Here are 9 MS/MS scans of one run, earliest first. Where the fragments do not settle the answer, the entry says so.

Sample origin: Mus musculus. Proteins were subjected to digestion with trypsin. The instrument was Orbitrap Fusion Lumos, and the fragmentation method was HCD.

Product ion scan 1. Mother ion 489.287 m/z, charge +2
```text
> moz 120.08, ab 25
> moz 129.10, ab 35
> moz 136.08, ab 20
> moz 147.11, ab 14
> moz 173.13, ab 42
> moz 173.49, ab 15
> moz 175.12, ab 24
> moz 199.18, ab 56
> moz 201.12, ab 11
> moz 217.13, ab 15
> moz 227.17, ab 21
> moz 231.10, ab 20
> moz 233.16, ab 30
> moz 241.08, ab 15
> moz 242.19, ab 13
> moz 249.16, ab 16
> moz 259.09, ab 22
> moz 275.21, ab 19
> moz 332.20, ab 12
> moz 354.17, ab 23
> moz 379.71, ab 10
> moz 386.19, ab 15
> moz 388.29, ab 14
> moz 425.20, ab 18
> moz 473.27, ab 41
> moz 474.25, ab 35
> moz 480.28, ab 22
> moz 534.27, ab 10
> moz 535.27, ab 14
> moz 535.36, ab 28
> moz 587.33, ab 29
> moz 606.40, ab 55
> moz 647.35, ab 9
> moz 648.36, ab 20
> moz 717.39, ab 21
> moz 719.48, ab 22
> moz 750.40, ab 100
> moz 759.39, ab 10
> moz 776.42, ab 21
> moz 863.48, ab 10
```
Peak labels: y1 (147.11), y2 (275.21), y3 (388.29), y4 (535.36), y5 (606.40), y6 (719.48), b2 (259.09), y1-18 (129.10), b2-18 (241.08), b3-18 (354.17), b4-18 (425.20), a2 (231.10), prec-18^2 (480.28), IAF internal (332.20), immonium F (120.08)
Peptide call: EEIAFLKK, probability 0.98
Elemental formula: C46H76N10O13
Neutral mass: 976.559 Da

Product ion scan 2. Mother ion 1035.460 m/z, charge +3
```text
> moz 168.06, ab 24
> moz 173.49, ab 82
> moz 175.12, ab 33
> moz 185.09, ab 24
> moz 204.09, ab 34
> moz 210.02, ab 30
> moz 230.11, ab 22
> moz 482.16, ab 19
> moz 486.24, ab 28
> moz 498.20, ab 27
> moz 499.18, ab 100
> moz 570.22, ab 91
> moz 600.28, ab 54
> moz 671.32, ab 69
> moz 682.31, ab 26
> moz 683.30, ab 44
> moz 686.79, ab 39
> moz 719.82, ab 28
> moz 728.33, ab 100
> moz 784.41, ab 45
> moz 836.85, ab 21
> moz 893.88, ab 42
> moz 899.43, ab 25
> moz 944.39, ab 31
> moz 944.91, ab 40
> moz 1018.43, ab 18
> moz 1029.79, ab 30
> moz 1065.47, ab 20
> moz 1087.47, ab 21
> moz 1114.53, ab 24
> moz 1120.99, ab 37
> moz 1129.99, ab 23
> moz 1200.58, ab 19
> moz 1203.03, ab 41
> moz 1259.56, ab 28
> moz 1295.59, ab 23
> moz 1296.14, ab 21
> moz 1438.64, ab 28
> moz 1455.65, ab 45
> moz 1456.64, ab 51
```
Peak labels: y1 (175.12), y4 (486.24), y5 (600.28), y6 (671.32), y7 (784.41), y8 (899.43), y10 (1114.53), y13 (1455.65), y13^2 (728.33), y15^2 (836.85), y17^2 (893.88), y18^2 (944.39), y20^2 (1065.47), y22^2 (1203.03), y23^2 (1259.56), b2 (230.11), y13-17 (1438.64), y13-17^2 (719.82), y21-17^2 (1120.99), b5-18 (498.20), b5-17 (499.18), b6-17 (570.22), b7-18 (682.31), b7-17 (683.30), b10-17 (1087.47), b28-18^2 (1456.64), prec-17^3 (1029.79)
Peptide call: QTGNDALFQELTGGGC(+57.02)PEDNTDLANSSHR, probability 0.99
Elemental formula: C125H194N40O51S
Protein's organism: Mus musculus
Neutral mass: 3103.358 Da

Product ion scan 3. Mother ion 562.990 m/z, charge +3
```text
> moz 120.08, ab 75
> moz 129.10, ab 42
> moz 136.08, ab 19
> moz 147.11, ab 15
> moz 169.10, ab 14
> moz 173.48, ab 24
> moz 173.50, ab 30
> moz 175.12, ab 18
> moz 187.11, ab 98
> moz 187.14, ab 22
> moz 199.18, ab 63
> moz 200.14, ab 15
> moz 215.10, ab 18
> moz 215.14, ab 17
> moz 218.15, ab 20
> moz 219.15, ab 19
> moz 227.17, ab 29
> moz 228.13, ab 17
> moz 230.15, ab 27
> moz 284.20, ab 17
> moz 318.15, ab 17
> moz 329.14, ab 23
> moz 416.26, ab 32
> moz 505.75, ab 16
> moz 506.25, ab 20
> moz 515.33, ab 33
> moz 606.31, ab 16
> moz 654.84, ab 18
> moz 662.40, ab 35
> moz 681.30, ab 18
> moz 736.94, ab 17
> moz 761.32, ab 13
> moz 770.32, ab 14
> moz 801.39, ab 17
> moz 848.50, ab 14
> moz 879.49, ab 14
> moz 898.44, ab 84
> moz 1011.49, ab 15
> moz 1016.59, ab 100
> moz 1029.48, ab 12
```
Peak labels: y1 (175.12), y3 (416.26), y4 (515.33), y5 (662.40), y7 (848.50), y9 (1016.59), y13^2 (736.94), b2 (215.10), b3 (329.14), a2 (187.11), PA internal (169.10), IT-28 internal (187.14), NI-28 internal (200.14), IT internal (215.14), NI internal (228.13), TK internal (230.15), immonium F (120.08)
Peptide call: DVNITKPASVFVQLR, probability 0.99
Elemental formula: C76H127N21O22
Protein's organism: Mus musculus
Neutral mass: 1685.948 Da

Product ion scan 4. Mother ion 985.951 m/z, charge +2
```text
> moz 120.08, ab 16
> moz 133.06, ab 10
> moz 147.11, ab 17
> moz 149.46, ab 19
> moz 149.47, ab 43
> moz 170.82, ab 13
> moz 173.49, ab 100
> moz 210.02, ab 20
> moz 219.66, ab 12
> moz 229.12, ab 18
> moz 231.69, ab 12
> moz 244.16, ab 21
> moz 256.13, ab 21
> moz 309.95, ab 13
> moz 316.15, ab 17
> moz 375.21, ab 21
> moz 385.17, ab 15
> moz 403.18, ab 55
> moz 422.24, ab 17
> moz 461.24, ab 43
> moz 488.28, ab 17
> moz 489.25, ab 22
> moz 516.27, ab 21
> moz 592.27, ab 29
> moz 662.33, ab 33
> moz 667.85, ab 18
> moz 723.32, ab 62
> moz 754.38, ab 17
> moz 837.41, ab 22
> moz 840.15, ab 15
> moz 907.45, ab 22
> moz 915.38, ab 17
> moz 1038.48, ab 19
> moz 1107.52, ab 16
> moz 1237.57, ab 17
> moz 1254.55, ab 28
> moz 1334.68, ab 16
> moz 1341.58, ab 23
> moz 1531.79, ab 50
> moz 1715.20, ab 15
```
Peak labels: y1 (147.11), y5 (461.24), y6 (592.27), y7 (723.32), y9 (907.45), y10 (1038.48), y12 (1254.55), y13 (1341.58), b4 (403.18), b5 (516.27), y3-17 (316.15), b4-18 (385.17)
Peptide call: SSLDLNSSEMAIMMGADAK, probability 0.99
Elemental formula: C79H135N21O31S3
Protein's organism: Mus musculus
Neutral mass: 1969.887 Da

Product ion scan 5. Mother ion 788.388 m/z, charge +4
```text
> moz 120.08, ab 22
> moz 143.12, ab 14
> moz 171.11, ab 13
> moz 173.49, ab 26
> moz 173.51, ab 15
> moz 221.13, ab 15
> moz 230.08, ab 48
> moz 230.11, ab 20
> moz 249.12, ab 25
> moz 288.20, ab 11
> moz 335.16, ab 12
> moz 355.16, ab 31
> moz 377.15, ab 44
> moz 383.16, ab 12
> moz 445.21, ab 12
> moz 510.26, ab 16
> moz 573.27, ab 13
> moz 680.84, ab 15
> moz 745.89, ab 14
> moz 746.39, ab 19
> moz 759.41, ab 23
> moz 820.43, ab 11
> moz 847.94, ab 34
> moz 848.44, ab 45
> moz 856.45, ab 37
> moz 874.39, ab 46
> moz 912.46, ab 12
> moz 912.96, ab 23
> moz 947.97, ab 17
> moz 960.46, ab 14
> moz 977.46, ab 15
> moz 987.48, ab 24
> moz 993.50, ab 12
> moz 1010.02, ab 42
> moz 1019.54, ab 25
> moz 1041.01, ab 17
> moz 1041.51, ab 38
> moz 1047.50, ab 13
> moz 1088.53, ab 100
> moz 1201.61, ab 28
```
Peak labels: y2 (288.20), y7 (856.45), y8 (993.50), y12^2 (745.89), y14^2 (847.94), y15^2 (912.46), y16^2 (947.97), y18^2 (1041.01), b2 (171.11), y11-17^2 (680.84), y19-18^2 (1088.53), a2 (143.12), immonium F (120.08), y12^2+i (746.39), y14^2+i (848.44), y15^2+i (912.96), y18^2+i (1041.51)
Peptide call: GLNEAALQC(+57.02)LGEAEGFIQQQHPDQVEIR, probability 0.90
Elemental formula: C134H212N40O46S
Protein's organism: Mus musculus
Neutral mass: 3149.523 Da

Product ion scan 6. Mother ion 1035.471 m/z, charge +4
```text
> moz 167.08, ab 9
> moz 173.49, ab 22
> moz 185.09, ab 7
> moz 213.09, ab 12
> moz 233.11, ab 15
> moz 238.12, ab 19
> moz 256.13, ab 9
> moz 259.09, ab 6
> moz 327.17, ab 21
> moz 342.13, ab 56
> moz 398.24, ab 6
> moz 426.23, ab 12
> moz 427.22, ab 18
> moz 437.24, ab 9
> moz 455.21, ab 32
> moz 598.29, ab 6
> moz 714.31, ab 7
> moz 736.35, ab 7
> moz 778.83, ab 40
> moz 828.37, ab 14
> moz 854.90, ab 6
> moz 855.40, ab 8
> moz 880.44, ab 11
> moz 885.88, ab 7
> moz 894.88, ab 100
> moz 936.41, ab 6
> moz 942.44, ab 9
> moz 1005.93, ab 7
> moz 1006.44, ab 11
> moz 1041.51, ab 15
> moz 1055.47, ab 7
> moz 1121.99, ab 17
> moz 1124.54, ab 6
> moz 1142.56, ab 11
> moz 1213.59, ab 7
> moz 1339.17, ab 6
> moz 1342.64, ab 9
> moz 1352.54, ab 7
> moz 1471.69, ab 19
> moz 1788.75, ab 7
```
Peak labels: y2 (233.11), y8 (936.41), y12 (1352.54), y16 (1788.75), y16^2 (894.88), y20^2 (1121.99), b9 (942.44), b10 (1041.51), b11 (1142.56), b12 (1213.59), b13 (1342.64), b14 (1471.69), y16-18^2 (885.88), b11-18 (1124.54), PSA-18 internal (238.12), PSA internal (256.13), PSAA internal (327.17), PDE internal (342.13), PSAAV internal (426.23), EIPP internal (437.24), PDEI internal (455.21)
Peptide call: LGLGIDEDEVTAEEPSAAVPDEIPPLEGDEDASRMEEVD, probability 0.90
Elemental formula: C173H272N42O73S
Protein's organism: Mus musculus
Neutral mass: 4137.855 Da

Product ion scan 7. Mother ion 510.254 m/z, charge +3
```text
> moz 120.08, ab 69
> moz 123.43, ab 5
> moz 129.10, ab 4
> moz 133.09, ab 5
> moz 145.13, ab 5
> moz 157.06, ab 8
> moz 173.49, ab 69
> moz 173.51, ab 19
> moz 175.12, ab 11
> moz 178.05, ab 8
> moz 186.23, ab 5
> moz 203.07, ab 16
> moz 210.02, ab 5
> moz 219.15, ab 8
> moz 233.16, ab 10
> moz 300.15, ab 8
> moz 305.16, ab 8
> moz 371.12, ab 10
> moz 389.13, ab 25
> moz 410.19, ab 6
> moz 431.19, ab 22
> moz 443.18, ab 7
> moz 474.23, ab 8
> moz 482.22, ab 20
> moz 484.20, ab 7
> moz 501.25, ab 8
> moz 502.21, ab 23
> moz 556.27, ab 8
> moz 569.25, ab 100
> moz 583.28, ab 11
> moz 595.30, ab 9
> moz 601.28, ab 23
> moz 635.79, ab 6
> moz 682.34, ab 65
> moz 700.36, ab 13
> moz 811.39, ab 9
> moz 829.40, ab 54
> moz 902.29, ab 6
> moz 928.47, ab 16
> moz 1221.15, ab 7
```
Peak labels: y1 (175.12), y3 (482.22), y4 (569.25), y5 (682.34), y6 (829.40), y7 (928.47), b2 (203.07), b4 (389.13), b5 (502.21), b6 (601.28), b7 (700.36), y2-17 (305.16), y6-18 (811.39), b4-18 (371.12), b5-18 (484.20), b6-18 (583.28), ADL internal (300.15), immonium F (120.08)
Peptide call: SDADLVVFLSC(+57.02)FR, probability 0.99
Elemental formula: C68H105N17O21S
Protein's organism: Mus musculus
Neutral mass: 1527.740 Da

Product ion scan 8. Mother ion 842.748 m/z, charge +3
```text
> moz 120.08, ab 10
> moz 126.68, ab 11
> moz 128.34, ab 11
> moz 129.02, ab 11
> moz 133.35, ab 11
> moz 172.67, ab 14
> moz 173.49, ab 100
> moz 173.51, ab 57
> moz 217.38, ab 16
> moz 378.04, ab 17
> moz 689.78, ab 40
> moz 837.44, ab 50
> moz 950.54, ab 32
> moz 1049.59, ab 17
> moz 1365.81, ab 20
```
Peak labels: y7 (837.44), y8 (950.54), y9 (1049.59), b12^2 (689.78), immonium F (120.08)
Peptide call: EDEDDKTVM(+15.99)DLAVVLFETATLR, probability 0.60 / other, probability 0.40
Neutral mass: 2525.222 Da

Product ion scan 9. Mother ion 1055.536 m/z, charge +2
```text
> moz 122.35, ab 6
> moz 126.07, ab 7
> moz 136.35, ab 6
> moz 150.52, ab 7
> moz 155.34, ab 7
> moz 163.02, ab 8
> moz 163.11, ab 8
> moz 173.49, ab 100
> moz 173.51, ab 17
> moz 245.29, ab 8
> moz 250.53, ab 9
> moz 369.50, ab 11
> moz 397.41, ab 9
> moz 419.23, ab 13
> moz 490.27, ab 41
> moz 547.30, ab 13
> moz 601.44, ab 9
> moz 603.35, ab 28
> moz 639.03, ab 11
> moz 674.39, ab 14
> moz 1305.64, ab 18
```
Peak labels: y5 (547.30), y12 (1305.64), b4 (419.23), b5 (490.27), b6 (603.35), b7 (674.39)
Peptide call: (-17.03)-QPPLALAMGQATQC(+57.02)LGLMAR, probability 0.90
Elemental formula: C90H152N26O26S3
Protein's organism: Mus musculus
Neutral mass: 2109.057 Da